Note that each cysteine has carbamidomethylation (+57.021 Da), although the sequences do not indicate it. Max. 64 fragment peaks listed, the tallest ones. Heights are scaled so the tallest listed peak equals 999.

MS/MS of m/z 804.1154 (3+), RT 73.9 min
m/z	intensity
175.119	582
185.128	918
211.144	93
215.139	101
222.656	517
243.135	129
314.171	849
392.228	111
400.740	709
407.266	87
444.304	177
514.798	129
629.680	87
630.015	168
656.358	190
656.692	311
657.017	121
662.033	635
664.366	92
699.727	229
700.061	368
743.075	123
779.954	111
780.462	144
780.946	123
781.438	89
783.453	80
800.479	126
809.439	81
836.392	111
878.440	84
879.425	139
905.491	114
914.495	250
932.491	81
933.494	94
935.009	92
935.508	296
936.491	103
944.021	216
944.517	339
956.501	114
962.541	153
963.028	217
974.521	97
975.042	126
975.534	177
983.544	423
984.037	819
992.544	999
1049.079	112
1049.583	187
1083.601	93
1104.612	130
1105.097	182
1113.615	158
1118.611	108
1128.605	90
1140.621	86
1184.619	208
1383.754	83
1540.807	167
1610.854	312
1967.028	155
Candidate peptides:
1) ALELPPLVVEGIELDQLDLRR + a sodium ion in place of a proton (+21.982 Da) (site open)	90%
Protein match: General transcription factor 3C polypeptide 3 (GTF3C3, Q9Y5Q9) | Organism: Homo sapiens
Annotation:
| m/z | ion |
|---|---|
| 992.544 | y17^2 |
| 185.128 | b2 |
| 314.171 | b3 |
| 984.037 | y17-NH3^2 |
| 400.740 | y6^2 |
| 175.119 | y1 |
| 222.656 | y3^2 |
| 983.544 | y17-H2O^2 |
| 700.061 | y18^3 iso1 |
| 944.517 | y16^2 iso1 |
| 1610.854 | b15 |
| 935.508 | y16-NH3^2 |
| 699.727 | y18^3 |
| 944.021 | y16^2 |
| 1049.583 | y18^2 iso1 |
| 1105.097 | y19-NH3^2 |
| 444.304 | y3 |
| 1113.615 | y19^2 |
| 1967.028 | b18 |
| 1104.612 | y19-H2O^2 |
| 243.135 | int LE |
| 514.798 | y8^2 |
| 800.479 | y6 |
| 1049.079 | y18^2 |
| 392.228 | y6-NH3^2 |
| 1118.611 | b20^2 |
| 215.139 | int LE-CO |
| 211.144 | int LP |
| 1083.601 | b10 |
| 935.009 | y16-H2O^2 |
| 664.366 | y11^2 |
| 407.266 | int PPLV |
| 1140.621 | b11 |
| 783.453 | y6-NH3 |

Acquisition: Sample organism: Homo sapiens. Recorded for this sample: strain: HEK293T; material: cells; treatment: paclitaxel (mitotic arrest); time: mitosis; medium: DMEM with 10% fetal bovine serum; extract: anti-FLAG immunoprecipitation, in-gel digest. The digesting enzyme was trypsin. The measurements used Q Exactive HF as the mass spectrometer and HCD for fragmentation.